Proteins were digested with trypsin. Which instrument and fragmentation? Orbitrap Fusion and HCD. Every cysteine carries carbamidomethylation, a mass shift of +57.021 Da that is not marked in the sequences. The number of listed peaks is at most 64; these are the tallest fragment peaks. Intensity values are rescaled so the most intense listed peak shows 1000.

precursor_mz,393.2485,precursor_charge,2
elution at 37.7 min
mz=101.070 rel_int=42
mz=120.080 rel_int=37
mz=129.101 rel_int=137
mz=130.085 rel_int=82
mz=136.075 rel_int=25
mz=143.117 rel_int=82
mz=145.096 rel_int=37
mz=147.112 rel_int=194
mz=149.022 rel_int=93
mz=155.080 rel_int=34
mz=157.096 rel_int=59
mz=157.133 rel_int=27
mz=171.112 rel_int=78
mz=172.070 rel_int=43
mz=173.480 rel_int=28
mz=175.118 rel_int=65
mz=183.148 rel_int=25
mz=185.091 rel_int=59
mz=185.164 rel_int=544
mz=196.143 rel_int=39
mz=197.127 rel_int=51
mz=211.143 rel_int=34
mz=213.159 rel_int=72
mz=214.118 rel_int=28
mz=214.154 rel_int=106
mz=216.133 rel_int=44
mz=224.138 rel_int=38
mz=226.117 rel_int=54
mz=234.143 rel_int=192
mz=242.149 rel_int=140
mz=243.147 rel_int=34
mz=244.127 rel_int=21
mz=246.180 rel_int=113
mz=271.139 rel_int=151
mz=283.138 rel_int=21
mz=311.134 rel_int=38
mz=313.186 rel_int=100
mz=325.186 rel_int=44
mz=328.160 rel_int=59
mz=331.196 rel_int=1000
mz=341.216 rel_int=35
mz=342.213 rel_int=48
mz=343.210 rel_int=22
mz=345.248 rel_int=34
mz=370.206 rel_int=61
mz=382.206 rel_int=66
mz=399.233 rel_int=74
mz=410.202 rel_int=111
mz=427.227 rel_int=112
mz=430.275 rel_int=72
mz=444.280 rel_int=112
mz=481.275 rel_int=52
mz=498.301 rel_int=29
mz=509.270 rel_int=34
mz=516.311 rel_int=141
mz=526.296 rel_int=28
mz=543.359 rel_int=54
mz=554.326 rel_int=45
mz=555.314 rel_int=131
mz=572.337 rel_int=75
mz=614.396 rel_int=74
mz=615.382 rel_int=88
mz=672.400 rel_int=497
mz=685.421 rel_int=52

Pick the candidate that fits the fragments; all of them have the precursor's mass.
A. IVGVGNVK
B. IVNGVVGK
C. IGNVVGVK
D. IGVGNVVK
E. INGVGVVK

Best fit: D

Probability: 99%
Explained peaks: 129.101 is y1-H2O, 130.085 is y1-NH3, 143.117 is a2, 147.112 is y1, 171.112 is b2, 214.118 is int GVG, 246.180 is y2, 271.139 is int VGN, 313.186 is int NVV, 328.160 is int GVGN, 345.248 is y3, 370.206 is int VGNV, 516.311 is y5, 615.382 is y6, 672.400 is y7